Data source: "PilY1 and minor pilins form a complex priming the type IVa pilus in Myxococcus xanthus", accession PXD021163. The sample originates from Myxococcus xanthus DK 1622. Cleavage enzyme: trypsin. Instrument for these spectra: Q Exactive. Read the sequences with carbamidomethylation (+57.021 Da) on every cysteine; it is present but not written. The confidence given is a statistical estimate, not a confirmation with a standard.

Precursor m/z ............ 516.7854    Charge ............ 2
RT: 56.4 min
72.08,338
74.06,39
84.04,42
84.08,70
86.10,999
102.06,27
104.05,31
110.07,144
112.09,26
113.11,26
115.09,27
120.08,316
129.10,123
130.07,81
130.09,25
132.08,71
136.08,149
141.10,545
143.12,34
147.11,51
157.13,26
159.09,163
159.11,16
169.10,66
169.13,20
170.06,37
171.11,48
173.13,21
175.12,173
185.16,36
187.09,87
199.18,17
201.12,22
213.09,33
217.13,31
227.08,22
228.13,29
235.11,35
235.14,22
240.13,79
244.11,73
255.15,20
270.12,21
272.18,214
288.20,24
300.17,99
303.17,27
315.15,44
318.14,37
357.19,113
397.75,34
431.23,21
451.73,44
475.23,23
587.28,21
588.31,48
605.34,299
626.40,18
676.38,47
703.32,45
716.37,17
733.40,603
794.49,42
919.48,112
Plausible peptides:
1) IWGAPGYLR (prob. 99%)
Mods: none
Monoisotopic mass: 1031.5553 Da
Error: +1.0 ppm
Matched intensity: 64%
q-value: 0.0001
Neutral mass: 1031.556 Da
Order not fixed by the main ion series: P5-Y7
Ion assignments: imm(L/I) (86.10) | imm(R-NH3) (112.09) | imm(Y) (136.08) | int(AP-CO) (141.10) | imm(W) (159.09) | int(AP) (169.10) | y(1) (175.12) | int(WG) (244.11) | a(2) (272.18) | y(2) (288.20) | b(2) (300.17) | y(5)++ (303.17) | int(WGA) (315.15) | int(PGY) (318.14) | b(3) (357.19) | int(PGYL) (431.23) | y(8)-NH3++ (451.73) | y(5)-NH3 (588.31) | y(5) (605.34) | y(6) (676.38) | y(7)-NH3 (716.37) | y(7) (733.40) | y(8) (919.48)